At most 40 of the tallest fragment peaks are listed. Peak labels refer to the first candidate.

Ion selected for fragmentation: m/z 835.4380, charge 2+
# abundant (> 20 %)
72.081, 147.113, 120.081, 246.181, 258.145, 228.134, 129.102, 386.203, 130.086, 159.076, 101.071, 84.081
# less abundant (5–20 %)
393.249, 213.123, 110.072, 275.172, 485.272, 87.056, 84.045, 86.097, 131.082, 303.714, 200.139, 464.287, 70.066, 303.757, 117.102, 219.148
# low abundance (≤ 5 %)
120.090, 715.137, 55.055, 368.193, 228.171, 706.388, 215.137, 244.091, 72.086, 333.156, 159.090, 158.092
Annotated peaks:
72.081 → immonium V
84.045 → immonium Q-NH3
84.081 → immonium K-NH3
86.097 → immonium L/I
87.056 → immonium N
101.071 → immonium Q
110.072 → immonium H
120.081 → immonium F
129.102 → y1-H2O
130.086 → y1-NH3
131.082 → a2
147.113 → y1
159.076 → b2
200.139 → internal VQ-CO
228.134 → internal VQ
228.171 → y2-H2O
244.091 → internal DQ
246.181 → y2
258.145 → b3
333.156 → internal NAF
368.193 → b4-H2O
386.203 → b4
393.249 → y3
464.287 → y4
485.272 → b5
706.388 → y6
Top hit: SAVQVNHLDQNAFVK
Match confidence: 99%
Molecular formula: C73H116N22O23 | Share of listed intensity explained: 87% | Residues the ladder does not order: S1-A2, N6-D9, Q10-N11

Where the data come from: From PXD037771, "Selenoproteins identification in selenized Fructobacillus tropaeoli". Biological source: Fructobacillus tropaeoli. Recorded for this sample: strain: CRL 2034; material: cell-free extract; medium: MRSf; time: 24 h growth; extract: size-exclusion chromatography selenium peak fraction, trypsin digest. The proteins had been digested by trypsin. Peptides were fragmented with HCD and the spectra were recorded on Q Exactive HF.